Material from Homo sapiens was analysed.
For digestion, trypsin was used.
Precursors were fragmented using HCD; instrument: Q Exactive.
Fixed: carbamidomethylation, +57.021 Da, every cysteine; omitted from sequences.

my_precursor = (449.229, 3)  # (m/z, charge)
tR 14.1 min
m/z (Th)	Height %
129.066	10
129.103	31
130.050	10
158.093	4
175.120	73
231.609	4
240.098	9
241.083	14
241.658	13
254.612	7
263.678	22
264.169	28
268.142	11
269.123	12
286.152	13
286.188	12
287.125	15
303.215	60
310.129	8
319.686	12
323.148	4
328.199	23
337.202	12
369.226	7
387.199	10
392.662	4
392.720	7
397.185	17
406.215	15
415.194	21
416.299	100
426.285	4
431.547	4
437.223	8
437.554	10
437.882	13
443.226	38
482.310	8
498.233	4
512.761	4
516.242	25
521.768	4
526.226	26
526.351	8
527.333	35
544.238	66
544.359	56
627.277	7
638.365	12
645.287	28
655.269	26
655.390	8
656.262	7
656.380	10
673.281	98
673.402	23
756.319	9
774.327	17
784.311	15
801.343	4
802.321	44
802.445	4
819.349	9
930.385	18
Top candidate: EREEEEQLKR (confidence 99%)
Formula: C54H92N18O22; Theoretical neutral mass: 1344.6634 Da; Share of listed intensity explained: 78%; Bond coverage: 9 of 9; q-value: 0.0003; Organism: Homo sapiens; Observed mass: 1344.665 Da; Residues whose order the peaks leave open: none
Peak identities: 158.093: y1-17, 175.120: y1, 264.169: y4-17^2+, 268.142: b2-18, 269.123: b2-17, 286.152: b2, 286.188: y2-17, 303.215: y2, 328.199: y5-18^2+, 337.202: y5^2+, 387.199: a3, 392.662: b6-18^2+, 392.720: y6-18^2+, 397.185: b3-18, 406.215: y9^3+, 415.194: b3, 416.299: y3, 443.226: precursor-18^3+, 516.242: a4, 521.768: y8-18^2+, 526.226: b4-18, 526.351: y4-18, 527.333: y4-17, 544.238: b4, 544.359: y4, 645.287: a5, 655.269: b5-18, 655.390: y5-18, 656.380: y5-17, 673.281: b5, 673.402: y5, 774.327: a6, 784.311: b6-18, 802.321: b6, 802.445: y6, 930.385: b7